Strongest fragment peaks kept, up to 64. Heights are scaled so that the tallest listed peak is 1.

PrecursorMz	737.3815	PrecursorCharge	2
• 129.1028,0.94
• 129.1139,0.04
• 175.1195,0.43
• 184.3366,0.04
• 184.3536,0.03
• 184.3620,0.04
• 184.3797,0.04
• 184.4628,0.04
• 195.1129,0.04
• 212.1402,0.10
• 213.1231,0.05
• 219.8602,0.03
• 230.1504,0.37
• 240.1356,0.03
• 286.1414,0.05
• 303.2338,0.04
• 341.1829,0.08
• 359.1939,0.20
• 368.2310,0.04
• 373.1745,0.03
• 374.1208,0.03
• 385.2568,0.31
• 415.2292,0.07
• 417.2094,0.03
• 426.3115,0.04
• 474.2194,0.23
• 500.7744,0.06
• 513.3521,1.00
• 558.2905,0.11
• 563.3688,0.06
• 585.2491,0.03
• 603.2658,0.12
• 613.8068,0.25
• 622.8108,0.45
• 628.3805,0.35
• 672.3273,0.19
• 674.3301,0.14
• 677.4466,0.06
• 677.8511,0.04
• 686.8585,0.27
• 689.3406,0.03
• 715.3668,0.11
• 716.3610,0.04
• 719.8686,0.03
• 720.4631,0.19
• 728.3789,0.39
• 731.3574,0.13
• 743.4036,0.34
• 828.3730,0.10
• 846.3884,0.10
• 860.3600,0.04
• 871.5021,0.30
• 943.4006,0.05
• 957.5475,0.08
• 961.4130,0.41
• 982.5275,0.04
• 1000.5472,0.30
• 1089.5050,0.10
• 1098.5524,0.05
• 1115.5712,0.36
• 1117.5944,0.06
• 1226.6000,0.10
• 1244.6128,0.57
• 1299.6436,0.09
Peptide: TKEDEKDDKPIR
Posterior probability: 99%
Monoisotopic mass: 1472.7471 Da
Share of listed intensity explained: 76%
Cleavages seen: 10 of 11
Protein match: 26S proteasome regulatory subunit 7 (PSMC2, P35998)
Residues: 12-23
Observed mass: 1472.748 Da
Marked peaks: 513.3521 (y4), 1244.6128 (y10), 622.8108 (y10^2), 175.1195 (y1), 961.4130 (b8), 728.3789 (prec-18^2), 230.1504 (b2), 1115.5712 (y9), 628.3805 (y5), 743.4036 (y6), 385.2568 (y3), 871.5021 (y7), 1000.5472 (y8), 686.8585 (y11^2), 613.8068 (y10-18^2), 474.2194 (b4), 359.1939 (b3), 731.3574 (b6), 603.2658 (b5), 558.2905 (y9^2), 828.3730 (b7-18), 846.3884 (b7), 1089.5050 (b9), 1226.6000 (y10-18), 212.1402 (b2-18), 1299.6436 (b11), 341.1829 (b3-18), 500.7744 (y8^2), 213.1231 (b2-17), 1098.5524 (y9-17), 943.4006 (b8-18), 677.8511 (y11-18^2), 129.1139 (immonium R), 368.2310 (y3-17), 982.5275 (y8-18), 374.1208 (int. EDE), 373.1745 (int. KED), 585.2491 (b5-18)

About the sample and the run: This sample is of Homo sapiens origin. Recorded for this sample: strain: U2OS; material: cells (histone gel bands from total extract). Peptides were generated by digestion with trypsin. Fragmentation by HCD; spectra measured on Q Exactive HF.